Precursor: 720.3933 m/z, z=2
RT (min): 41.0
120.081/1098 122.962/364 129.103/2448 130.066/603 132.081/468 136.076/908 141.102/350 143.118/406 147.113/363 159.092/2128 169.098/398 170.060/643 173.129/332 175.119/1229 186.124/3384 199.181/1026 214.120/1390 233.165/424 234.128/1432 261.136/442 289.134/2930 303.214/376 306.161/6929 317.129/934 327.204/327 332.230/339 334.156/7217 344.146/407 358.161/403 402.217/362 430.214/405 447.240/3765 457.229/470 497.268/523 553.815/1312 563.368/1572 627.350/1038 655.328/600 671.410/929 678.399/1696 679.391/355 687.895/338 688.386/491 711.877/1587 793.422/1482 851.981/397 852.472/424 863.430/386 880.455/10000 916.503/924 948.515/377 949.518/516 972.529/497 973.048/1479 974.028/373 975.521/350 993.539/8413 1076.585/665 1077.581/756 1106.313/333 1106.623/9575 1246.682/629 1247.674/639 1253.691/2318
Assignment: WFLISDDFLKR
Certainty: 99%
Chemical formula: C70H102N16O17; Error: +7.7 ppm; Taxon: Methanococcus maripaludis; Measured neutral mass: 1438.772 Da; Order not shown by the fragments: F8-L9
Assignments:
ion	m/z
y7	880.455
y9	1106.623
y8	993.539
b2	334.156
a2	306.161
b3	447.240
y10	1253.691
immonium W	159.092
y5	678.399
precursor-17^2+	711.877
y4	563.368
y6	793.422
y9^2+	553.815
y1	175.119
immonium F	120.081
y10^2+	627.350
y8^2+	497.268
y7-17	863.430
y2	303.214
y8-18	975.521

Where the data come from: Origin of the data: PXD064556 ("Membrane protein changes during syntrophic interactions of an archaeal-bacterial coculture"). Organisms in this study: Nitratidesulfovibrio vulgaris str. Hildenborough and Methanococcus maripaludis S2. Recorded for this sample: treatment: monoculture; material: whole cells; medium: CCMA medium, anaerobic, 37 °C; time: stationary phase. The protein sample was treated with trypsin for digestion. The fragmentation method was HCD, and the measurements were made on Orbitrap Exploris 480.